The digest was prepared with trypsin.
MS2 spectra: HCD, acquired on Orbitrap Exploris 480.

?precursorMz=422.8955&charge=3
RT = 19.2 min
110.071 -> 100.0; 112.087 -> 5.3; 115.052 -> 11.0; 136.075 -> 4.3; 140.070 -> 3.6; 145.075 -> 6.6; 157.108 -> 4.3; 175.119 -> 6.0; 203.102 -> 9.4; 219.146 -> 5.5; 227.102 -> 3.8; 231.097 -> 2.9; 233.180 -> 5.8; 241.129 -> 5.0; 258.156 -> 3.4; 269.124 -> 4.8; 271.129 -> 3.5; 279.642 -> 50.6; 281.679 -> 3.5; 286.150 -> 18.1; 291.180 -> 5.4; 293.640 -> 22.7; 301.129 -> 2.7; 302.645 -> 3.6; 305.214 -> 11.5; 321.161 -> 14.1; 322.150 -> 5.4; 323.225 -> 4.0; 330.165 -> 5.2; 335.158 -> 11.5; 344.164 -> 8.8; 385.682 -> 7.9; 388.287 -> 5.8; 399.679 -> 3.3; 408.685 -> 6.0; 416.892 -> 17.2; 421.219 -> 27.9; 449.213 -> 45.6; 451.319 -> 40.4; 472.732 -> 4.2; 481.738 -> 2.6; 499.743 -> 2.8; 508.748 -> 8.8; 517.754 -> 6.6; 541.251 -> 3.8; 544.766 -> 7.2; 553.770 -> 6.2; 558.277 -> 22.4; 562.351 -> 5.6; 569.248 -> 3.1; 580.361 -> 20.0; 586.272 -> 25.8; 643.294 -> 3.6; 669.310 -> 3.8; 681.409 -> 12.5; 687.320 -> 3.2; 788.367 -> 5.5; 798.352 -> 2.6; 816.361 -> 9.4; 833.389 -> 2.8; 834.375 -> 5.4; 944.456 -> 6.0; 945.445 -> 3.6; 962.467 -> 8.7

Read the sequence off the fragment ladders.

The 3+ precursor at m/z 422.8955 corresponds to a neutral mass of 1265.665 Da.

y ions read from the C-terminal end; the starting point is water plus a proton (19.018):
y1 451.319: +432.301 = K(+304.21)
y2 580.361: +129.042 = E
y3 681.409: +101.048 = T
Delta (MH+ - last y): 585.26 = an open gap

b series, read from the N-terminus, beginning at a proton (1.007):
b2 286.150: +285.143 = a gap that could be E + R, or V + W
b3 449.213: +163.063 = Y
b4 586.272: +137.059 = H
b5 687.320: +101.048 = T
b6 816.361: +129.041 = E
Gap between the last b ion and the whole peptide (MH+, less water): 432.30 = K(+304.21)

Reading, N- to C-terminus: [285.143 Da]YHTEK[TMTpro] (unresolved stretches are given as masses).

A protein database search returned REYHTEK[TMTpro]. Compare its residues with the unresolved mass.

- RE: calculated 285.144, observed 285.143
The whole peptide comes to 1265.669 Da, against 1265.665 measured.

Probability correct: 98%
Explained peaks: y1 (451.32); y2 (580.36); y3 (681.41); b2 (286.15); b3 (449.21); b4 (586.27); b4++ (293.64); b5 (687.32); b5++ (344.16); b6 (816.36); b6++ (408.69); y2-H2O (562.35); y2-H2O++ (281.68); b2-NH3 (269.12); b4-NH3 (569.25); b5-H2O (669.31); b5-H2O++ (335.16); b6-H2O (798.35); b6-H2O++ (399.68); a2 (258.16); a3 (421.22); a4 (558.28); a6 (788.37); precursor-H2O+++ (416.89); int TE-CO (203.10); int TE (231.10); int YH (301.13); imm(H) (110.07); imm(R-NH3) (112.09); imm(Y) (136.08); tag ion (305.21)